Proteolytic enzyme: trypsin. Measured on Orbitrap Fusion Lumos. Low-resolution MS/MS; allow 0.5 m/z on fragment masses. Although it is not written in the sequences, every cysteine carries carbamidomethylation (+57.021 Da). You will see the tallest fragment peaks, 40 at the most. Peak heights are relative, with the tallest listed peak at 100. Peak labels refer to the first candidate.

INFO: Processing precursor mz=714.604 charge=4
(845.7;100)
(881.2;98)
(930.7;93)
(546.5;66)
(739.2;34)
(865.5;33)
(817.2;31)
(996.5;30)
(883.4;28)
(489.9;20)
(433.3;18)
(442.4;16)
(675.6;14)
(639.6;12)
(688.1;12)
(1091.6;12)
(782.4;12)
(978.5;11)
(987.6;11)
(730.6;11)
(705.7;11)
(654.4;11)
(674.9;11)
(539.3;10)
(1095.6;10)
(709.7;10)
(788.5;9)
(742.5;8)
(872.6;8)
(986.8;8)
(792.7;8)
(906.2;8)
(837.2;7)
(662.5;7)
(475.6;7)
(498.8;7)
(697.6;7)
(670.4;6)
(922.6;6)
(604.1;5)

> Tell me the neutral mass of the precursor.
2854.387 Da; that is (m/z − 1.00728) times 4.

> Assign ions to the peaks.
442.4: y4 or b8++ | 498.8: b9++ | 539.3: b5 | 546.5: y10++ | 604.1: y11++ | 639.6: y12++ | 654.4: b6 | 674.9: y13++ | 705.7: b21+++ | 739.2: y14++ | 742.5: y7 | 782.4: b7 | 788.5: y15++ | 817.2: y16++ | 845.7: y17++ | 865.5: b8-H2O | 881.2: y18++ | 883.4: b8 | 930.7: y19++ | 978.5: b9-H2O | 996.5: b9 | 1091.6: y10 | 1095.6: b10

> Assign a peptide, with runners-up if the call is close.
HGCALDQTIVAGGVQAADPHDRGSGPLR (99%)

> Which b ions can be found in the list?
b5, b6, b7, b8, b9, b10 and b21.